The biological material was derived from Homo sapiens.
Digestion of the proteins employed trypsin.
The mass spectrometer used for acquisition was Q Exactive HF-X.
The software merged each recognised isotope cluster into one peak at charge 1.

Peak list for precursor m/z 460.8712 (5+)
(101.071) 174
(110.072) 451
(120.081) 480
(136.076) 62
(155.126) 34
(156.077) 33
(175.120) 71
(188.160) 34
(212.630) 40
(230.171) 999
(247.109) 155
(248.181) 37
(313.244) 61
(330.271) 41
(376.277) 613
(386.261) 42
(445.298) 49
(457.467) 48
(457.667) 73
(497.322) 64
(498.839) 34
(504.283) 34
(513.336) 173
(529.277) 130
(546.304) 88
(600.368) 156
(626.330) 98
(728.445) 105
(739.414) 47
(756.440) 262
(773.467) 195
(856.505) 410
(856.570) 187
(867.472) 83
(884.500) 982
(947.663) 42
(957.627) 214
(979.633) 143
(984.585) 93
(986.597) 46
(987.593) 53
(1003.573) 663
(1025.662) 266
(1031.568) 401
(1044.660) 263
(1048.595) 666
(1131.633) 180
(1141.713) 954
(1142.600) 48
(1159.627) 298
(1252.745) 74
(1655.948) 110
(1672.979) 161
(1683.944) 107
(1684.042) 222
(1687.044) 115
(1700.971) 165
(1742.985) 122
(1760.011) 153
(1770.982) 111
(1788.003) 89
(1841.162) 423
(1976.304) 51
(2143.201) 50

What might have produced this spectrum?
[TMT6plex]-C[Carbamidomethyl]RPLQFQPSK[TMT6plex]SHK[TMT6plex] (prob. 0.99)

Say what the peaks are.
376.277 y1, 513.336 y2, 600.368 y3, 957.627 y4, 1044.660 y5, 1141.713 y6, 546.304 b2, 756.440 b4, 884.500 b5, 1031.568 b6, 1159.627 b7, 1700.971 b10, 1788.003 b11, 1252.745 y7-NH3, 529.277 b2-NH3, 626.330 b3-NH3, 739.414 b4-NH3, 867.472 b5-NH3, 1142.600 b7-NH3, 1683.944 b10-NH3, 1770.982 b11-NH3, 728.445 a4, 856.505 a5, 1003.573 a6, 1131.633 a7, 1672.979 a10, 1760.011 a11, 457.467 parent-NH3^5, 445.298 int. SK[TMT6plex], 101.071 Imm-Q, 110.072 Imm-H, 120.081 Imm-F, 230.171 whole tag, 457.667 parent-NH3^5 M+1

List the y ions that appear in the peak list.
y1, y2, y3, y4, y5 and y6.

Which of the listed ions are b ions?
b2, b4, b5, b6, b7, b10 and b11.

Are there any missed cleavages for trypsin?
1 found, after K10.

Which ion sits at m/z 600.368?
Assignment for m/z 600.368: y3, i.e. the last 3 residues (SHK), charge 1+.